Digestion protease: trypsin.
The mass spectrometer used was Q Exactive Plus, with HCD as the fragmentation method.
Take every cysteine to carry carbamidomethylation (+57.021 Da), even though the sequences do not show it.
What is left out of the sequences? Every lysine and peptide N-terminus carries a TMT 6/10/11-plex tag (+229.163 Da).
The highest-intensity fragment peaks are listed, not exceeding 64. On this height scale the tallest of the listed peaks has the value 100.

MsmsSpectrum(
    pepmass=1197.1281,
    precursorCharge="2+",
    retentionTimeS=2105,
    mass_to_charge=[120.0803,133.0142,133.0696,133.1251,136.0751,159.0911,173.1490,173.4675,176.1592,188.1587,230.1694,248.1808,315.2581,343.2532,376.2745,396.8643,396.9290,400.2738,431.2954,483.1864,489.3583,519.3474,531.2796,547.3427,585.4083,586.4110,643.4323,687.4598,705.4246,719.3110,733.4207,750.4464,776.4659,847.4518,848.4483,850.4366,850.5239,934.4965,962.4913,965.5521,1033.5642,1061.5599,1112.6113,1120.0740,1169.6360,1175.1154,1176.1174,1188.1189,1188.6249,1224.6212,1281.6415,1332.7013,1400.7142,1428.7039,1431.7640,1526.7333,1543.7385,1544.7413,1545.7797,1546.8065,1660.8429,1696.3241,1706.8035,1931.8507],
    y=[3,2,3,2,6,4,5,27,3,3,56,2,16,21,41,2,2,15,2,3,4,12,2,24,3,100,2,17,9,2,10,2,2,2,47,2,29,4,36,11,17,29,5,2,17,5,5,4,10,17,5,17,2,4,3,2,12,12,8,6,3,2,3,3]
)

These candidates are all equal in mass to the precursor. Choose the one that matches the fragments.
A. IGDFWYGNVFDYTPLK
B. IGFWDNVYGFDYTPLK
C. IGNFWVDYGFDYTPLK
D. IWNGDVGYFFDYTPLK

B = IGFWDNVYGFDYTPLK.

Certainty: 99%
Annotation:
| m/z | ion |
|---|---|
| 586.41 | y3 |
| 230.17 | intact tag |
| 848.45 | b5 |
| 376.27 | y1 |
| 962.49 | b6 |
| 1061.56 | b7 |
| 850.52 | y5 |
| 547.34 | b3 |
| 343.25 | b1 |
| 687.46 | y4 |
| 1169.64 | y8 |
| 1033.56 | a7 |
| 1224.62 | b8 |
| 1332.70 | y9 |
| 315.26 | a1 |
| 400.27 | b2 |
| 519.35 | a3 |
| 1544.74 | b11 M+1 |
| 1543.74 | b11 |
| 965.55 | y6 |
| 733.42 | b4 |
| 1188.62 | parent-NH3++ |
| 705.42 | a4 |
| 136.08 | Y immonium |
| 1112.61 | y7 |
| 1281.64 | b9 |
| 934.50 | a6 |
| 489.36 | y2 |
| 1188.12 | parent-H2O++ |
| 1428.70 | b10 |
| 159.09 | W immonium |
| 120.08 | F immonium |
| 1706.80 | b12 |
| 483.19 | int. YGFD |
| 1660.84 | y12 |
| 1431.76 | y10 |
| 1400.71 | a10 |